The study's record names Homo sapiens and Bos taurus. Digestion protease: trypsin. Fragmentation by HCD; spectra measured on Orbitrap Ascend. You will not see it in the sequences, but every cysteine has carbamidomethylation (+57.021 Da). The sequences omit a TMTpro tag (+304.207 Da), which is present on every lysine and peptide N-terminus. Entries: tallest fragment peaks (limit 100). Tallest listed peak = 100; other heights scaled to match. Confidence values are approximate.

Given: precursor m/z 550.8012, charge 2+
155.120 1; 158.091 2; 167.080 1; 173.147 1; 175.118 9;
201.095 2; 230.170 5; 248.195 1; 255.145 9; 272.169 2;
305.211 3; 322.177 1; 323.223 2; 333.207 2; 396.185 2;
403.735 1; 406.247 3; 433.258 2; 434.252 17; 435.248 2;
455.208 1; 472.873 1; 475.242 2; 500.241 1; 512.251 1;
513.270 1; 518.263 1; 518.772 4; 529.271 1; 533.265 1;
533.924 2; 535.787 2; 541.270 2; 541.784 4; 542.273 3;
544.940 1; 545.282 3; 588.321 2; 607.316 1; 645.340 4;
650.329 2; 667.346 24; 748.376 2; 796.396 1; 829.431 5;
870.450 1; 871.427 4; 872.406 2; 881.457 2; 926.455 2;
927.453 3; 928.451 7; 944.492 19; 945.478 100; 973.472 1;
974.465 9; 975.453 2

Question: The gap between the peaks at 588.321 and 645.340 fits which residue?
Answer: Difference 57.019, in line with glycine (G) (residue mass 57.021).

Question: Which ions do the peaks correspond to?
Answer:
  175.118 y(1)
  272.169 y(2)
  513.270 y(5)
  667.346 y(7)
  434.252 b(1)
  588.321 b(3)
  645.340 b(4)
  829.431 b(6)
  158.091 y(1)-17
  255.145 y(2)-17
  650.329 y(7)-17
  541.784 parent-18(2+)
  396.185 int(PGGPS)
  305.211 intact tag

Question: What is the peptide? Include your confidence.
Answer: EPGGPSPR, very high